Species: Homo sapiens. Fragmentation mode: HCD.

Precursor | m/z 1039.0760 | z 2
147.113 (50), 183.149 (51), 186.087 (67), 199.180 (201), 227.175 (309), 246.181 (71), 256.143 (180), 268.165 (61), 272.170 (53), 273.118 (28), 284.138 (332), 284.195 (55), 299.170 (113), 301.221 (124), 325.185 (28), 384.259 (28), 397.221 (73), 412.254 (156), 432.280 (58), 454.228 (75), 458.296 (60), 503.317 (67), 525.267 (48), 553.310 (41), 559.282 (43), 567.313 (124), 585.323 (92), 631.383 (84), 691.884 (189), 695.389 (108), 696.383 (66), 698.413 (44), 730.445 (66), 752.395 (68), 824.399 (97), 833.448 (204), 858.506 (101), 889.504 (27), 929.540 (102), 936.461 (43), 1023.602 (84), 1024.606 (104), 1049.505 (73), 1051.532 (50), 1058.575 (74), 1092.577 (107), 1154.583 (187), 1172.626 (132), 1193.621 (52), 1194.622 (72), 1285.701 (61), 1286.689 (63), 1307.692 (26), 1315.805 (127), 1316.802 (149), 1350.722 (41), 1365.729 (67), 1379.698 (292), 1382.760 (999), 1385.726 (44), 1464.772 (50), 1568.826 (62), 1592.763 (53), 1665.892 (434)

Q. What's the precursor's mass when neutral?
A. That works out to 2076.137 Da: (m/z − 1.00728) × 2.

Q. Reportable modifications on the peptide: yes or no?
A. No modifications to list.

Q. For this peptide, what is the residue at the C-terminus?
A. It is lysine (K).

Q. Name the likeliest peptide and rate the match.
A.
1) LLGQPWPLNEAQVQASVVK (99%)

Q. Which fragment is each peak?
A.
y13	1382.760
y15	1665.892
int. PW	284.138
b2	227.175
y15^2+	833.448
a2	199.180
y13^2+	691.884
int. PW-28	256.143
b4	412.254
y11	1172.626
int. LGQ	299.170
b6	695.389
y9	929.540
y8	858.506
int. PLNE	454.228
y10	1058.575
int. WPL	397.221
y2	246.181
int. GQ	186.087
y13-17	1365.729
y5	503.317
y7	730.445
y14	1568.826
y12	1285.701
y4	432.280
b3	284.195
y1	147.113
int. PLNEA	525.267
a4	384.259
int. PLN	325.185

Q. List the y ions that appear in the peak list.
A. y1, y2, y4, y5, y7, y8, y9, y10, y11, y12, y13, y14 and y15.